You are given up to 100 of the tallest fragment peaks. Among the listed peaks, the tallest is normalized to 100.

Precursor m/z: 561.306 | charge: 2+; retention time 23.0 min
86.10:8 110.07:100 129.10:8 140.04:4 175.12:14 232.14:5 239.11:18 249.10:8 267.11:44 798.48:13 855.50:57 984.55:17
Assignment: HEGPAGIALTR, probable
Molecular formula: C48H80N16O15
Monoisotopic mass: 1120.5989 Da
Share of listed intensity explained: 94%
Bond coverage: 4 of 10
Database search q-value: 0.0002
Measured neutral mass: 1120.597 Da
Marked peaks: 110.07 -> Imm-H | 855.50 -> y9 | 267.11 -> b2 | 239.11 -> a2 | 984.55 -> y10 | 175.12 -> y1 | 798.48 -> y8 | 249.10 -> b2-H2O | 86.10 -> Imm-L/I

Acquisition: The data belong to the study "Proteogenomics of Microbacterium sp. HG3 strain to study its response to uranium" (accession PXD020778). The specimen is from Microbacterium sp. The sample: strain: HG3. Enzymatic digestion was performed using trypsin. MS/MS acquired on Q Exactive HF.